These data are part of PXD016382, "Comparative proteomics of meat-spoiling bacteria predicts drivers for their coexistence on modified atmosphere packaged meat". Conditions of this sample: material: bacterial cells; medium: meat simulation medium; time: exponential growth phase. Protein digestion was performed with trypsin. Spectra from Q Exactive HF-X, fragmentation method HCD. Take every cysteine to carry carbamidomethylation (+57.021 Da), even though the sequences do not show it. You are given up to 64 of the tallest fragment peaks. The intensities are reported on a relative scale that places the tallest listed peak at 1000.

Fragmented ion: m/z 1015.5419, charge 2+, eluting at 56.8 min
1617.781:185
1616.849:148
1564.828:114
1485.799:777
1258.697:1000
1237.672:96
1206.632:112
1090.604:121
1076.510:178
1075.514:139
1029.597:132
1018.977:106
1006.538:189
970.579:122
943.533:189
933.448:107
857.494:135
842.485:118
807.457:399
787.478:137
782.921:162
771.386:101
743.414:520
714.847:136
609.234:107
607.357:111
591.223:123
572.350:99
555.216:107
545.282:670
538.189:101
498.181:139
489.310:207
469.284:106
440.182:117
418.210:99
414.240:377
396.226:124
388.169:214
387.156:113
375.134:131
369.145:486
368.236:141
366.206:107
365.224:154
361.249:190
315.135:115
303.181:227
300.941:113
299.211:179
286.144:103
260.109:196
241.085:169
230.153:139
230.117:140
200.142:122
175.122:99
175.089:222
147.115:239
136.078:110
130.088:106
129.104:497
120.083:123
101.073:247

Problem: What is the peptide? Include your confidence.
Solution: {"KAVDMPETELENAIQTLK": 0.99}

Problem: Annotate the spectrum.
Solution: {"147.115": "y1 +K", "361.249": "y3 +TL", "489.310": "y4 +Q", "787.478": "y7 +NAI", "1485.799": "y13", "1616.849": "y14 +M", "200.142": "b2 +KA", "299.211": "b3 +V", "414.240": "b4 +D", "545.282": "b5 +M", "771.386": "b7 +PE", "714.847": "b13^2+", "129.104": "y1-18", "130.088": "y1-17", "396.226": "b4-18", "1006.538": "precursor-18^2+", "286.144": "int. AVD", "315.135": "int. ENA", "101.073": "imm. Q"}